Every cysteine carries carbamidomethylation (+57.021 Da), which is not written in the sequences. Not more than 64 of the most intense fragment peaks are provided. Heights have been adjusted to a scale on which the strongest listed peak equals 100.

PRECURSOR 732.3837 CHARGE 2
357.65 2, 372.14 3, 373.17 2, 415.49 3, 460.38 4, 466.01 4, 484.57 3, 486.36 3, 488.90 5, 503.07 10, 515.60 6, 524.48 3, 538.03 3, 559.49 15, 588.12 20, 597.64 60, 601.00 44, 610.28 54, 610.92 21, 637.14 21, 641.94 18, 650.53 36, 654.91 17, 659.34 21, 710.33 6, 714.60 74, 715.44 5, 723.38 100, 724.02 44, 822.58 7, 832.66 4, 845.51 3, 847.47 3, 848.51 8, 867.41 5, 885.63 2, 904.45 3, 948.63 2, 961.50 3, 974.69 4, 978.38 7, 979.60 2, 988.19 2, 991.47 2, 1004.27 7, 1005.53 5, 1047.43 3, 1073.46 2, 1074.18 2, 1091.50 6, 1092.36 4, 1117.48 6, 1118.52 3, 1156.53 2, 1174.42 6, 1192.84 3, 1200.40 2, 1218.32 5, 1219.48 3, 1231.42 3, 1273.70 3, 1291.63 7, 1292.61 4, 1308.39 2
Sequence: [Delta:H(2)C(2)]-EDSQRPGAHLTVK
Est. probability: 0.45
Neutral mass: 1462.753 Da
Peak annotations: 460.38 y4; 503.07 b9(2+); 559.49 b10(2+); 588.12 y11-H2O(2+); 597.64 y11(2+) or y5; 610.28 b11(2+); 641.94 b5; 654.91 y12(2+); 659.34 b12(2+); 723.38 prec-H2O(2+); 867.41 b8; 961.50 y9-NH3; 978.38 y9; 1004.27 b9; 1117.48 b10; 1118.52 b10 M+1; 1200.40 b11-H2O; 1291.63 y12-NH3; 1292.61 y12-NH3 M+1

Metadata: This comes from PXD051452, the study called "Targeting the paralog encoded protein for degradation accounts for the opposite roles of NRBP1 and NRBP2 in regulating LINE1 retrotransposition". The material is from Homo sapiens. The sample: strain: MCF-7; material: cells; extract: immunoprecipitate, in-gel trypsin digest. Proteolytic enzyme: trypsin. Expect fragment mass errors of up to 0.5 m/z.